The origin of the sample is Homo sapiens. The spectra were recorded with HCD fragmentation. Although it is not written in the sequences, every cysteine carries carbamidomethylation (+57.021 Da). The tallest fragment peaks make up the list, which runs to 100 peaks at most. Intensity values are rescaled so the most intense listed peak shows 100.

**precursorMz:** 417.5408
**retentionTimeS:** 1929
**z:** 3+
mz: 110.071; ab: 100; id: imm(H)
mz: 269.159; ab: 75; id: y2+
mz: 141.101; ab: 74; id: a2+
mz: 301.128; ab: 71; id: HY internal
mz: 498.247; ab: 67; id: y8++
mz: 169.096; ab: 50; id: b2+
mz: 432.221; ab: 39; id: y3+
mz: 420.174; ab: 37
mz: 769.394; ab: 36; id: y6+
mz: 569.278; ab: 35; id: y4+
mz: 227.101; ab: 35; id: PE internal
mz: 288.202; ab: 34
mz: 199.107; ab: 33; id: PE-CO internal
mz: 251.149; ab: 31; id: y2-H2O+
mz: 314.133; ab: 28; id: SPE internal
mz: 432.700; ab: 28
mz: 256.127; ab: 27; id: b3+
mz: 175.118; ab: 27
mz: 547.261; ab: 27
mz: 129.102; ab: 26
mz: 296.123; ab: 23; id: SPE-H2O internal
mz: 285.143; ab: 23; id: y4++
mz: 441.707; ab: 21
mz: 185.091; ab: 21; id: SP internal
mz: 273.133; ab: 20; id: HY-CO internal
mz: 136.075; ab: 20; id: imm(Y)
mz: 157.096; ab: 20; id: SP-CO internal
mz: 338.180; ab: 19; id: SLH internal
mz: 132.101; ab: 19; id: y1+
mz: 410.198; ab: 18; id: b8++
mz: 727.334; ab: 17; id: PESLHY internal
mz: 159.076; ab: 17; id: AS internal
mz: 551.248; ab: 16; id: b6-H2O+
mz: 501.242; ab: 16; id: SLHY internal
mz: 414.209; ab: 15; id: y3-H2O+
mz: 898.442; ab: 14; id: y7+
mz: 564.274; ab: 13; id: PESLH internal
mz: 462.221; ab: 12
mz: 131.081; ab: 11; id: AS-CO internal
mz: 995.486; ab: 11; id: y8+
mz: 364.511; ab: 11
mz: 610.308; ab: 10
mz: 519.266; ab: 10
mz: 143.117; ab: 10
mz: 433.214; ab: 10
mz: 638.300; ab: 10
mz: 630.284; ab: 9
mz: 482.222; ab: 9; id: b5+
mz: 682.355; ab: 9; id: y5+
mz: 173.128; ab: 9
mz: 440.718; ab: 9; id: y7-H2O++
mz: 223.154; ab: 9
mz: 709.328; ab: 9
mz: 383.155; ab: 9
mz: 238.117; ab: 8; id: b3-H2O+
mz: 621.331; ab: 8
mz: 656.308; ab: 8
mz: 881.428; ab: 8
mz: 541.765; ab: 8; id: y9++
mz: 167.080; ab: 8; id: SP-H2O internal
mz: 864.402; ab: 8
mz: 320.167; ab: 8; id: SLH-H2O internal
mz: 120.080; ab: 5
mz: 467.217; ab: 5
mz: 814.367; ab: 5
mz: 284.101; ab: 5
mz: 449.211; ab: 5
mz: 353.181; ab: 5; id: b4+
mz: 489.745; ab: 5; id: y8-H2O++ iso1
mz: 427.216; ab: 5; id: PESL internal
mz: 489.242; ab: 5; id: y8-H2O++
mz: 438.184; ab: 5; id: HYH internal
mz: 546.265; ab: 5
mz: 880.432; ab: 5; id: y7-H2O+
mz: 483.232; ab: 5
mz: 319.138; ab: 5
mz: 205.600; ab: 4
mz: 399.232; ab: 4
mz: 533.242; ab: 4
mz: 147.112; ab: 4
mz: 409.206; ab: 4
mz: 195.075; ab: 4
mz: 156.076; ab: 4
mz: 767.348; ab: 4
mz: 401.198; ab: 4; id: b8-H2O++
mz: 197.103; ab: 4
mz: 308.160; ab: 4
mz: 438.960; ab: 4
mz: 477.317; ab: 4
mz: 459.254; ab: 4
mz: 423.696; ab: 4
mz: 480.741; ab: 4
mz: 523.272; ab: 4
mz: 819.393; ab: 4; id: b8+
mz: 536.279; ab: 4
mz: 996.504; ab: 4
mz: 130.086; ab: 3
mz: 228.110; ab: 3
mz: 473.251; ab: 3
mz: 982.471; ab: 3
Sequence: PASPESLHYHL
Estimated probability: 99%
Not ruled out: none found
PTMs: none
Mass error: -6.8 ppm
Backbone bonds with an ion: 9 of 10
Protein match: Carbohydrate sulfotransferase 14 (CHST14, Q8NCH0)